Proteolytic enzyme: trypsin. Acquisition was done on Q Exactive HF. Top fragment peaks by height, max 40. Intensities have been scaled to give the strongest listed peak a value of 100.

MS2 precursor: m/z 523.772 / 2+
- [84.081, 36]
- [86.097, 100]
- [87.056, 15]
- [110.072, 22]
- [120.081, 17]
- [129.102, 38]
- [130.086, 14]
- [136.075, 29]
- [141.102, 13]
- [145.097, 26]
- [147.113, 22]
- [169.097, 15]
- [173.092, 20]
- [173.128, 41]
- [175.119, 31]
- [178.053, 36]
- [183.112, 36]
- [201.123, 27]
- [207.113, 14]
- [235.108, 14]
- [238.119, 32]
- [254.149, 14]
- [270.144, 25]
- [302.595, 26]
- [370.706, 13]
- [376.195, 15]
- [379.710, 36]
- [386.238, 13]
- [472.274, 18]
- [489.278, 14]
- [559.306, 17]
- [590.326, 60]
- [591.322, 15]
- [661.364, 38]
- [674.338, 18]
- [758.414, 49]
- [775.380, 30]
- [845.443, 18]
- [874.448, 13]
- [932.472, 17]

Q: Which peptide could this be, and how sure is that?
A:
  ATVTDSPLDK - 0.99

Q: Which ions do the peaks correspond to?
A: 147.113 y1 +K; 472.274 y4 +PLD; 559.306 y5 +S; 674.338 y6 +D; 775.380 y7 +T; 874.448 y8 +V; 173.092 b2 +AT; 129.102 y1-18; 130.086 y1-17; 254.149 b3-18; 145.097 a2; 84.081 imm. K-17; 86.097 imm. L/I
Another precursor seems to contribute: LSSPATLNSR (2+), giving 175.119 y1; 201.123 b2; 376.195 y3; 489.278 y4; 590.326 y5; 661.364 y6; 758.414 y7; 845.443 y8; 932.472 y9